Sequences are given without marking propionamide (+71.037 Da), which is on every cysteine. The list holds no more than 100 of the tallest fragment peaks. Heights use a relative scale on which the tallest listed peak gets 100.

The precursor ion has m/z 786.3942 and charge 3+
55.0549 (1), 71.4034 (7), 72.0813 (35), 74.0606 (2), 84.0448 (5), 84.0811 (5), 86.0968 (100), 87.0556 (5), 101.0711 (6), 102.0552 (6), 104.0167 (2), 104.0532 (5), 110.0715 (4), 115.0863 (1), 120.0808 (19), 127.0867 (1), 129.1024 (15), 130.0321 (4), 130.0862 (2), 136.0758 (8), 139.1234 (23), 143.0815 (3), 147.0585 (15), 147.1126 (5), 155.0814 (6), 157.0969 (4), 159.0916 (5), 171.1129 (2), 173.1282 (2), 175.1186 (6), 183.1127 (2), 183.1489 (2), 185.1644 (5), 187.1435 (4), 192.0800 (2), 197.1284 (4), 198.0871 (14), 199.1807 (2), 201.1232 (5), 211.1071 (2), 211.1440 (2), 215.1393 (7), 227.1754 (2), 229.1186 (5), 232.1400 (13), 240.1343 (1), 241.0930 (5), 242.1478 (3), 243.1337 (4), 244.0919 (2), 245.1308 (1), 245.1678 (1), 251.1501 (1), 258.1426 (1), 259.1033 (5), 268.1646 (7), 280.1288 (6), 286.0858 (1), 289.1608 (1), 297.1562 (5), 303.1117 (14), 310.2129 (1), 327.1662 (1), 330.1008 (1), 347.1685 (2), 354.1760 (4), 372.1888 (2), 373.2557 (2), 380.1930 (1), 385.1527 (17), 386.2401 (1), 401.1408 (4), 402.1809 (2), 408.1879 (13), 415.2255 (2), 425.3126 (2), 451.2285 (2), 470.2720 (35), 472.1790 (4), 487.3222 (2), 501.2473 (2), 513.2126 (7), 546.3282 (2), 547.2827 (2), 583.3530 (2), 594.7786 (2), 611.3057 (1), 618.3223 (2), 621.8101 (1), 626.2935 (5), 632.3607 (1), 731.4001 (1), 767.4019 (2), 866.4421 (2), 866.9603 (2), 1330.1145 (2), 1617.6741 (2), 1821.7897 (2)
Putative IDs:
1. (pyro)-QVCQLPGLFSYAQHIASIDGR, secure
Formula: C105H161N29O31S
Calculated mass: 2356.1634 Da
Error: -1.1 ppm
Matched intensity: 51%
Bonds covered: 10 of 20
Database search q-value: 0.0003
Organism: Homo sapiens
Neutral mass: 2356.161 Da
Residues whose order the peaks leave open: Q1-V2, P6-H14, S17-I18
Labelled peaks: 175.1186 y(1), 232.1400 y(2), 347.1685 y(3), 547.2827 y(5), 618.3223 y(6), 731.4001 y(7), 866.4421 y(16)(2+), 211.1071 b(2), 385.1527 b(3), 513.2126 b(4), 626.2935 b(5), 84.0448 a(1), 183.1127 a(2), 127.0867 internal PG-CO, 155.0814 internal PG, 171.1129 internal GL, 173.1282 internal SI-CO, 183.1489 internal LP-CO, 201.1232 internal SI, 211.1440 internal LP, 229.1186 internal ID, 242.1478 internal QL, 251.1501 internal HI, 268.1646 internal LPG, 303.1117 internal CQ, 402.1809 internal VCQ, 72.0813 V immonium, 86.0968 L/I immonium, 101.0711 Q immonium, 110.0715 H immonium, 120.0808 F immonium, 136.0758 Y immonium

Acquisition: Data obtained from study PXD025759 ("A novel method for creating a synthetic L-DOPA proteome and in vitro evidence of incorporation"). Organism of origin: Homo sapiens. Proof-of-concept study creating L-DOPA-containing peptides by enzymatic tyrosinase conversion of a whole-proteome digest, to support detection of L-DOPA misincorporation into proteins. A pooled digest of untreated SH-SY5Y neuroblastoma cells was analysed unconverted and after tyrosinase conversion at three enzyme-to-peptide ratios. Sample conditions: strain: SH-SY5Y; material: cell lysate tryptic digest (pooled, untreated cells); treatment: none (unconverted control digest); dose: none. The peptides come from proteins digested with trypsin. What were the spectra measured on? Q Exactive.